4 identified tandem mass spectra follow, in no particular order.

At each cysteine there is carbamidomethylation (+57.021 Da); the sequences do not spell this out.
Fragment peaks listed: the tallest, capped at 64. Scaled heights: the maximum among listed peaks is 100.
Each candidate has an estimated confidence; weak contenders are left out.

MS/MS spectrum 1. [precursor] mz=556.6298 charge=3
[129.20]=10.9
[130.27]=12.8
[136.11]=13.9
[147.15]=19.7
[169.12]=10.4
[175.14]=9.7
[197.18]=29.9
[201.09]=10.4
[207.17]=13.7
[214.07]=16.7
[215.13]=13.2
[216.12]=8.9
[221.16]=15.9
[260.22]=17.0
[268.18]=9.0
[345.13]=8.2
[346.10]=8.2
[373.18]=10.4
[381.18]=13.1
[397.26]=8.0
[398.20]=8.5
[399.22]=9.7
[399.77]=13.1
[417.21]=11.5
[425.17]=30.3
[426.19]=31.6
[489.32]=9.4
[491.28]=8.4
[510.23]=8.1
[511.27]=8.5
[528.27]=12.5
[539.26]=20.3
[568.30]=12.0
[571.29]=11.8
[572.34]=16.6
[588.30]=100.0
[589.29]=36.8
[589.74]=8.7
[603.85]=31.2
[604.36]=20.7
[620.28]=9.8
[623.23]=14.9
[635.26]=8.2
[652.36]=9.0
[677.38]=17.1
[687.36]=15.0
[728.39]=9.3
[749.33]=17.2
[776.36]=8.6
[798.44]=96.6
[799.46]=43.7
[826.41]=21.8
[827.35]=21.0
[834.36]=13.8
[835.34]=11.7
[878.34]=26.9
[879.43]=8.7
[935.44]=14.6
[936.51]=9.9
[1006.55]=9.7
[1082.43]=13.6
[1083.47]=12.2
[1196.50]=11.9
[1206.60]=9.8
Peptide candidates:
- VNTFAEAHPEAQIIK (99%)
PTMs: none
Backbone bonds with an ion: 11 of 14
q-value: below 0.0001
Neutral mass: 1666.868 Da
Peak identities:
[129.20]=10.9 <n/a>
[130.27]=12.8 <n/a>
[136.11]=13.9 <n/a>
[147.15]=19.7 <y1>
[169.12]=10.4 <n/a>
[175.14]=9.7 <n/a>
[197.18]=29.9 <n/a>
[201.09]=10.4 <n/a>
[207.17]=13.7 <n/a>
[214.07]=16.7 <b2>
[215.13]=13.2 <n/a>
[216.12]=8.9 <n/a>
[221.16]=15.9 <n/a>
[260.22]=17.0 <y2>
[268.18]=9.0 <n/a>
[345.13]=8.2 <n/a>
[346.10]=8.2 <n/a>
[373.18]=10.4 <y3>
[381.18]=13.1 <n/a>
[397.26]=8.0 <n/a>
[398.20]=8.5 <n/a>
[399.22]=9.7 <n/a>
[399.77]=13.1 <y7^2+>
[417.21]=11.5 <n/a>
[425.17]=30.3 <n/a>
[426.19]=31.6 <n/a>
[489.32]=9.4 <n/a>
[491.28]=8.4 <n/a>
[510.23]=8.1 <n/a>
[511.27]=8.5 <n/a>
[528.27]=12.5 <n/a>
[539.26]=20.3 <n/a>
[568.30]=12.0 <y10^2+>
[571.29]=11.8 <n/a>
[572.34]=16.6 <y5>
[588.30]=100.0 <n/a>
[589.29]=36.8 <n/a>
[589.74]=8.7 <n/a>
[603.85]=31.2 <y11^2+>
[604.36]=20.7 <n/a>
[620.28]=9.8 <n/a>
[623.23]=14.9 <n/a>
[635.26]=8.2 <n/a>
[652.36]=9.0 <n/a>
[677.38]=17.1 <y12^2+>
[687.36]=15.0 <n/a>
[728.39]=9.3 <n/a>
[749.33]=17.2 <n/a>
[776.36]=8.6 <n/a>
[798.44]=96.6 <y7>
[799.46]=43.7 <y7 isotope>
[826.41]=21.8 <n/a>
[827.35]=21.0 <n/a>
[834.36]=13.8 <n/a>
[835.34]=11.7 <n/a>
[878.34]=26.9 <n/a>
[879.43]=8.7 <n/a>
[935.44]=14.6 <y8>
[936.51]=9.9 <y8 isotope>
[1006.55]=9.7 <y9>
[1082.43]=13.6 <n/a>
[1083.47]=12.2 <n/a>
[1196.50]=11.9 <n/a>
[1206.60]=9.8 <y11>

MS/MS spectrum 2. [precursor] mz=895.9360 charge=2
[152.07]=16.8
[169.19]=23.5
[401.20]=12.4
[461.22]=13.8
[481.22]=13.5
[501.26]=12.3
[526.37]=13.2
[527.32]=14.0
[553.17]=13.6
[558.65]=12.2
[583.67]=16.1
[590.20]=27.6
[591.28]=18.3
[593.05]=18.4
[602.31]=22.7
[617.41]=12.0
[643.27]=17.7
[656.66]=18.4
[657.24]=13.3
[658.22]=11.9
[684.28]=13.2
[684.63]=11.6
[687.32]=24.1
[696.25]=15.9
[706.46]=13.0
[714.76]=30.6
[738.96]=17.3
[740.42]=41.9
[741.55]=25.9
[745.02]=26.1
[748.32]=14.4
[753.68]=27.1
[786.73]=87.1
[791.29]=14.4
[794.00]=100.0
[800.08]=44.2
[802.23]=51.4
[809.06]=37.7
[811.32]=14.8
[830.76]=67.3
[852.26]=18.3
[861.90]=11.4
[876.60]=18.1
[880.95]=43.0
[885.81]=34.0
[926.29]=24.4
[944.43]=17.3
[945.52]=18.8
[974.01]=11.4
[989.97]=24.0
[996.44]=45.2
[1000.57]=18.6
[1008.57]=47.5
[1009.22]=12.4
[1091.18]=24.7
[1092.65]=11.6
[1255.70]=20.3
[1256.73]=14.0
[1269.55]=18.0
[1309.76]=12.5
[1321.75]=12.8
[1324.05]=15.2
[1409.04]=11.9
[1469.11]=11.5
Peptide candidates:
- VPTSSPDVPYGTPQM(ox)AK (90%)
PTMs: oxidation on M15
Backbone bonds with an ion: 4 of 16
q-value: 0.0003
Neutral mass: 1789.857 Da
Peak identities:
[152.07]=16.8 <n/a>
[169.19]=23.5 <a2>
[401.20]=12.4 <n/a>
[461.22]=13.8 <n/a>
[481.22]=13.5 <n/a>
[501.26]=12.3 <n/a>
[526.37]=13.2 <n/a>
[527.32]=14.0 <n/a>
[553.17]=13.6 <n/a>
[558.65]=12.2 <n/a>
[583.67]=16.1 <n/a>
[590.20]=27.6 <y5>
[591.28]=18.3 <n/a>
[593.05]=18.4 <n/a>
[602.31]=22.7 <n/a>
[617.41]=12.0 <n/a>
[643.27]=17.7 <n/a>
[656.66]=18.4 <n/a>
[657.24]=13.3 <n/a>
[658.22]=11.9 <n/a>
[684.28]=13.2 <b7>
[684.63]=11.6 <n/a>
[687.32]=24.1 <n/a>
[696.25]=15.9 <n/a>
[706.46]=13.0 <n/a>
[714.76]=30.6 <n/a>
[738.96]=17.3 <n/a>
[740.42]=41.9 <n/a>
[741.55]=25.9 <n/a>
[745.02]=26.1 <n/a>
[748.32]=14.4 <y7>
[753.68]=27.1 <n/a>
[786.73]=87.1 <n/a>
[791.29]=14.4 <n/a>
[794.00]=100.0 <n/a>
[800.08]=44.2 <n/a>
[802.23]=51.4 <n/a>
[809.06]=37.7 <n/a>
[811.32]=14.8 <n/a>
[830.76]=67.3 <n/a>
[852.26]=18.3 <n/a>
[861.90]=11.4 <n/a>
[876.60]=18.1 <n/a>
[880.95]=43.0 <n/a>
[885.81]=34.0 <n/a>
[926.29]=24.4 <n/a>
[944.43]=17.3 <n/a>
[945.52]=18.8 <n/a>
[974.01]=11.4 <n/a>
[989.97]=24.0 <n/a>
[996.44]=45.2 <n/a>
[1000.57]=18.6 <n/a>
[1008.57]=47.5 <y9>
[1009.22]=12.4 <n/a>
[1091.18]=24.7 <n/a>
[1092.65]=11.6 <n/a>
[1255.70]=20.3 <n/a>
[1256.73]=14.0 <n/a>
[1269.55]=18.0 <n/a>
[1309.76]=12.5 <n/a>
[1321.75]=12.8 <n/a>
[1324.05]=15.2 <n/a>
[1409.04]=11.9 <n/a>
[1469.11]=11.5 <n/a>

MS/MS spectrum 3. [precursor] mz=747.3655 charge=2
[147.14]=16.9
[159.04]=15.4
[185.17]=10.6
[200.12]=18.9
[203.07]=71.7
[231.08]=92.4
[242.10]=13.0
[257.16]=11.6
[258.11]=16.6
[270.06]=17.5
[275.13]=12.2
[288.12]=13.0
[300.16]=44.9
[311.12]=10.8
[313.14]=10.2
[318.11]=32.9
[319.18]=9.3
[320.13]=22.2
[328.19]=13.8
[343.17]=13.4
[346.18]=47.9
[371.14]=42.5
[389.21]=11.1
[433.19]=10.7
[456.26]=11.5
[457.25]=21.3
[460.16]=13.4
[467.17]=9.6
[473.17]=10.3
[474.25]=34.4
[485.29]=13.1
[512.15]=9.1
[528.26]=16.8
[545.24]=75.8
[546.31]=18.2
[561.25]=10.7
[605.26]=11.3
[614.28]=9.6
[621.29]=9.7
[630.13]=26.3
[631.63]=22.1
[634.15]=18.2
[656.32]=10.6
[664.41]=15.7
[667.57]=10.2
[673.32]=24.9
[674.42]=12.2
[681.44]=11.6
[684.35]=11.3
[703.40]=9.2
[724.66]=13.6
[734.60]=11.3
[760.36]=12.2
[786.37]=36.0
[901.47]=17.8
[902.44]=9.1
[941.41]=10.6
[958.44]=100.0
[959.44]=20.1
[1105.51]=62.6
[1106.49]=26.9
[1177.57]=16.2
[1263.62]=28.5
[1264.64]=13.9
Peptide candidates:
- TESAFGDLQAQAQK (99%)
PTMs: none
Backbone bonds with an ion: 12 of 13
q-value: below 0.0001
Neutral mass: 1492.716 Da
Peak identities:
[147.14]=16.9 <y1>
[159.04]=15.4 <n/a>
[185.17]=10.6 <n/a>
[200.12]=18.9 <n/a>
[203.07]=71.7 <a2>
[231.08]=92.4 <b2>
[242.10]=13.0 <n/a>
[257.16]=11.6 <y2-H2O>
[258.11]=16.6 <y2-NH3>
[270.06]=17.5 <n/a>
[275.13]=12.2 <y2>
[288.12]=13.0 <n/a>
[300.16]=44.9 <b3-H2O>
[311.12]=10.8 <n/a>
[313.14]=10.2 <n/a>
[318.11]=32.9 <b3>
[319.18]=9.3 <n/a>
[320.13]=22.2 <n/a>
[328.19]=13.8 <y3-H2O>
[343.17]=13.4 <n/a>
[346.18]=47.9 <y3>
[371.14]=42.5 <b4-H2O>
[389.21]=11.1 <b4>
[433.19]=10.7 <n/a>
[456.26]=11.5 <y4-H2O>
[457.25]=21.3 <y4-NH3>
[460.16]=13.4 <n/a>
[467.17]=9.6 <n/a>
[473.17]=10.3 <n/a>
[474.25]=34.4 <y4>
[485.29]=13.1 <n/a>
[512.15]=9.1 <n/a>
[528.26]=16.8 <y5-NH3>
[545.24]=75.8 <y5>
[546.31]=18.2 <y5 isotope>
[561.25]=10.7 <n/a>
[605.26]=11.3 <n/a>
[614.28]=9.6 <n/a>
[621.29]=9.7 <n/a>
[630.13]=26.3 <n/a>
[631.63]=22.1 <n/a>
[634.15]=18.2 <n/a>
[656.32]=10.6 <y6-NH3>
[664.41]=15.7 <n/a>
[667.57]=10.2 <n/a>
[673.32]=24.9 <y6>
[674.42]=12.2 <y6 isotope>
[681.44]=11.6 <n/a>
[684.35]=11.3 <n/a>
[703.40]=9.2 <n/a>
[724.66]=13.6 <n/a>
[734.60]=11.3 <n/a>
[760.36]=12.2 <n/a>
[786.37]=36.0 <y7>
[901.47]=17.8 <y8>
[902.44]=9.1 <y8 isotope>
[941.41]=10.6 <y9-NH3>
[958.44]=100.0 <y9>
[959.44]=20.1 <y9 isotope>
[1105.51]=62.6 <y10>
[1106.49]=26.9 <y10 isotope>
[1177.57]=16.2 <n/a>
[1263.62]=28.5 <y12>
[1264.64]=13.9 <y12 isotope>

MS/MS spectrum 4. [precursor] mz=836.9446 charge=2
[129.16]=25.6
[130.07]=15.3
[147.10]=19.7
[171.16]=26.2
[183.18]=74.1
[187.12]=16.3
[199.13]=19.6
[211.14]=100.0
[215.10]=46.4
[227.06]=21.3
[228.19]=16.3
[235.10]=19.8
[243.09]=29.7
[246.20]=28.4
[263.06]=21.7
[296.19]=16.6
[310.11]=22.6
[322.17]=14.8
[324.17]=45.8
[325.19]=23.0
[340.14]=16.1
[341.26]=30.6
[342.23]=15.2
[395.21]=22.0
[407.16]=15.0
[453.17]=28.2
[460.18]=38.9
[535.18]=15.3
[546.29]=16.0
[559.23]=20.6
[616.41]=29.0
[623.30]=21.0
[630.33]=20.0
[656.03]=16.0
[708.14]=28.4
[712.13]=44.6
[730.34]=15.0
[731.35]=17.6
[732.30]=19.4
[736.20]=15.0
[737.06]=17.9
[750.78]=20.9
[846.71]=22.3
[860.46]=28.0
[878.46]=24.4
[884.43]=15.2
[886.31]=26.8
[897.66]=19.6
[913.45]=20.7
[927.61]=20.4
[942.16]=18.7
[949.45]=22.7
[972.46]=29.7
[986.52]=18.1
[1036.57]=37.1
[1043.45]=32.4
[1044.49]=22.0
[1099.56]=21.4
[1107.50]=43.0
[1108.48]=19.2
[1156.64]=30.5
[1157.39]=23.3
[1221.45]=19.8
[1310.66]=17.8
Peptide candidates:
- EIPIIASAM(ox)DGVVDVK (99%)
PTMs: oxidation on M9
Backbone bonds with an ion: 13 of 15
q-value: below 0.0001
Neutral mass: 1671.875 Da
Peak identities:
[129.16]=25.6 <y1-H2O>
[130.07]=15.3 <n/a>
[147.10]=19.7 <y1>
[171.16]=26.2 <n/a>
[183.18]=74.1 <n/a>
[187.12]=16.3 <n/a>
[199.13]=19.6 <n/a>
[211.14]=100.0 <n/a>
[215.10]=46.4 <a2>
[227.06]=21.3 <n/a>
[228.19]=16.3 <n/a>
[235.10]=19.8 <n/a>
[243.09]=29.7 <b2>
[246.20]=28.4 <y2>
[263.06]=21.7 <n/a>
[296.19]=16.6 <n/a>
[310.11]=22.6 <n/a>
[322.17]=14.8 <b3-H2O>
[324.17]=45.8 <n/a>
[325.19]=23.0 <n/a>
[340.14]=16.1 <b3>
[341.26]=30.6 <n/a>
[342.23]=15.2 <n/a>
[395.21]=22.0 <n/a>
[407.16]=15.0 <n/a>
[453.17]=28.2 <b4>
[460.18]=38.9 <y4>
[535.18]=15.3 <n/a>
[546.29]=16.0 <n/a>
[559.23]=20.6 <y5>
[616.41]=29.0 <y6>
[623.30]=21.0 <n/a>
[630.33]=20.0 <n/a>
[656.03]=16.0 <n/a>
[708.14]=28.4 <n/a>
[712.13]=44.6 <n/a>
[730.34]=15.0 <n/a>
[731.35]=17.6 <y7>
[732.30]=19.4 <n/a>
[736.20]=15.0 <n/a>
[737.06]=17.9 <n/a>
[750.78]=20.9 <n/a>
[846.71]=22.3 <n/a>
[860.46]=28.0 <n/a>
[878.46]=24.4 <y8>
[884.43]=15.2 <n/a>
[886.31]=26.8 <n/a>
[897.66]=19.6 <n/a>
[913.45]=20.7 <n/a>
[927.61]=20.4 <n/a>
[942.16]=18.7 <n/a>
[949.45]=22.7 <y9>
[972.46]=29.7 <n/a>
[986.52]=18.1 <n/a>
[1036.57]=37.1 <y10>
[1043.45]=32.4 <n/a>
[1044.49]=22.0 <n/a>
[1099.56]=21.4 <n/a>
[1107.50]=43.0 <y11>
[1108.48]=19.2 <y11 isotope>
[1156.64]=30.5 <n/a>
[1157.39]=23.3 <n/a>
[1221.45]=19.8 <n/a>
[1310.66]=17.8 <n/a>

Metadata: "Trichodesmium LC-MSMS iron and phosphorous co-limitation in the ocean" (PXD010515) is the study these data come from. In terms of species, the sample is from Trichodesmium erythraeum IMS101. Recorded for this sample: strain: IMS101. The protein sample was treated with trypsin for digestion. The experiment used Orbitrap Fusion as its mass spectrometer. Low-resolution MS/MS; allow 0.5 m/z on fragment masses.